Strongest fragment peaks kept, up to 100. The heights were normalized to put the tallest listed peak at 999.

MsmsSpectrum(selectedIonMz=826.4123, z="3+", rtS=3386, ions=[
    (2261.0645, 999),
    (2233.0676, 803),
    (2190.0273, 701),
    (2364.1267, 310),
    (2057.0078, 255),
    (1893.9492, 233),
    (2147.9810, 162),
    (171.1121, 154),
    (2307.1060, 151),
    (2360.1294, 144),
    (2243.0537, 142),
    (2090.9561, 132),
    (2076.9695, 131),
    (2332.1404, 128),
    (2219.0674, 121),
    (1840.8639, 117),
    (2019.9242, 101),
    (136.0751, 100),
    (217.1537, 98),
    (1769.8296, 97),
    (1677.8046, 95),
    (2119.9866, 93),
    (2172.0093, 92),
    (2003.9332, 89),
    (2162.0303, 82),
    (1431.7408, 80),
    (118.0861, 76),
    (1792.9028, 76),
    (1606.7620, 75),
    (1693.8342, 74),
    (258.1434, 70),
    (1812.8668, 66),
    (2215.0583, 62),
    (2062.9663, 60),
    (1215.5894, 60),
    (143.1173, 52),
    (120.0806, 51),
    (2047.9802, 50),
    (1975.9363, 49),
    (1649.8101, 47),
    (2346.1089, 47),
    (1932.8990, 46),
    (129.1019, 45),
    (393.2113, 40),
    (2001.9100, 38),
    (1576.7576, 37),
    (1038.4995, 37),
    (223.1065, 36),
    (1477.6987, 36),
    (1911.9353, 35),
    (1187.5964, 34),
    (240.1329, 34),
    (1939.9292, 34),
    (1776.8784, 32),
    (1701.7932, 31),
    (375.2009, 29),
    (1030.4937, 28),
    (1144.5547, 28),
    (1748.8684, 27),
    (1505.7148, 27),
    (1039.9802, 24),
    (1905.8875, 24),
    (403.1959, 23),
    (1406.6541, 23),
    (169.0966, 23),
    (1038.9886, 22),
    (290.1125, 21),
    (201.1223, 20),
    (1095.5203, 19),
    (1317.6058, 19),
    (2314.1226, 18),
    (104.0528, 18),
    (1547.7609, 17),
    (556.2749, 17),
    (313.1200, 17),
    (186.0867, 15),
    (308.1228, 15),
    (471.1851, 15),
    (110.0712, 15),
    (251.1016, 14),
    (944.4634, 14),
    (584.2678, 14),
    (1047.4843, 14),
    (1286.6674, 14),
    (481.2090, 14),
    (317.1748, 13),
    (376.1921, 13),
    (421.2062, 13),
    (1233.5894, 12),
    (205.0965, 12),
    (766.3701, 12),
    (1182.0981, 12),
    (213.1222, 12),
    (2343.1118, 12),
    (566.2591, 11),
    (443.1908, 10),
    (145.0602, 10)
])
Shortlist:
  IGSYYTVFDRDNNRVGFANAVV: very strong, 99%
PTMs: none
Molecular formula: C111H165N31O34
Precursor error: +0.6 ppm
Matched intensity: 71%
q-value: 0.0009
Protein match: Cathepsin D (Ctsd, P18242)
Residues: 388-409
Observed mass: 2476.215 Da
Peak identities: 118.0861 -> y1, 120.0806 -> F immonium, 136.0751 -> Y immonium, 143.1173 -> a2, 145.0602 -> int GS, 171.1121 -> b2, 186.0867 -> int AN, 201.1223 -> int TV, 205.0965 -> int GF, 217.1537 -> y2, 223.1065 -> int SY-CO, 240.1329 -> b3-H2O, 251.1016 -> int SY, 258.1434 -> b3, 290.1125 -> int GSY-H2O, 308.1228 -> int GSY, 375.2009 -> int VGFA, 393.2113 -> a4, 403.1959 -> b4-H2O, 421.2062 -> b4, 471.1851 -> int GSYY, 556.2749 -> a5, 566.2591 -> b5-H2O, 584.2678 -> b5, 766.3701 -> b7-H2O, 1038.4995 -> b18^2, 1095.5203 -> b19^2, 1317.6058 -> b11, 1431.7408 -> y13, 1693.8342 -> y15, 1701.7932 -> b14, 1792.9028 -> y16, 1840.8639 -> b16-NH3, 1893.9492 -> y17, 2057.0078 -> y18, 2162.0303 -> a19, 2172.0093 -> b19-H2O, 2190.0273 -> b19, 2233.0676 -> a20, 2243.0537 -> b20-H2O, 2261.0645 -> b20, 2307.1060 -> y20, 2332.1404 -> a21, 2343.1118 -> b21-NH3, 2346.1089 -> y21-H2O, 2360.1294 -> b21, 2364.1267 -> y21

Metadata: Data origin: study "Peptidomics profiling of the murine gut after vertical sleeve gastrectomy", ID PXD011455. Species of origin: Mus musculus. Recorded for this sample: extract: 80% acetonitrile supernatant, HLB solid phase extraction, reduced and alkylated peptides. Was there a digestion step? No, the peptides were measured without protease treatment. The spectra were recorded on Q Exactive.